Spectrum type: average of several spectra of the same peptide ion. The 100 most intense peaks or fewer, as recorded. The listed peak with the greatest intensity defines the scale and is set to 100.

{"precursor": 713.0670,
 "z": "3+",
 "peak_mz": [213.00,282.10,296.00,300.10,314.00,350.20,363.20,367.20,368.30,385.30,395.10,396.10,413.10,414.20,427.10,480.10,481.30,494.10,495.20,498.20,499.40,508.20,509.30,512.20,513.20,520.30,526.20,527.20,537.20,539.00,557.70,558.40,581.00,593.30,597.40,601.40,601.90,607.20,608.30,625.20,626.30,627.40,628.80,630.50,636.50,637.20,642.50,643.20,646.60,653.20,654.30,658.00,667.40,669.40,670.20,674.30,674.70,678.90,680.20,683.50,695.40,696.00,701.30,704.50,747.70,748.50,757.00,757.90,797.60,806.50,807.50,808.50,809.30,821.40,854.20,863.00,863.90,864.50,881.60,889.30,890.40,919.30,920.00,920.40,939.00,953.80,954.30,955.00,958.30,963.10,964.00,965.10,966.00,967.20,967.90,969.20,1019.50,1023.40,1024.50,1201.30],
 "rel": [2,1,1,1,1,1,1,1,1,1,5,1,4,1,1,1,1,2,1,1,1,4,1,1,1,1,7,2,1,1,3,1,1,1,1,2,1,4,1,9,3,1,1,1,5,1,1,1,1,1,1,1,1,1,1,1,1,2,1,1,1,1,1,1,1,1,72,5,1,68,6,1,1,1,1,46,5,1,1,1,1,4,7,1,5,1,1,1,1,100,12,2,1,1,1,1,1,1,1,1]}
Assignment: VISLLVPTISGVHDLTETSR
Confidence: 90%
Modifications: none | Backbone bonds with an ion: 7 of 19 | Protein: Putative polysaccharide export protein GfcE (gfcE, P0A932) | Protein's organism: Escherichia coli | Residues the ladder does not order: V1-I2, P7-S10, G11-T18, S19-R20
Fragment annotation:
557.70,y10²⁺
757.00,y14²⁺
806.50,y15²⁺
863.00,y16²⁺
920.00,y17²⁺
963.10,y18²⁺
413.10,b4
526.20,b5
625.20,b6
939.00,b18²⁺
395.10,b4-H2O
508.20,b5-H2O
607.20,b6-H2O
396.10,b4-H2O+i
414.20,b4+i
509.30,b5-H2O+i
527.20,b5+i
608.30,b6-H2O+i
626.30,b6+i

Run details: The sample derives from Escherichia coli. Fragmented by CID. MS2 resolution: low (0.5 m/z tolerance).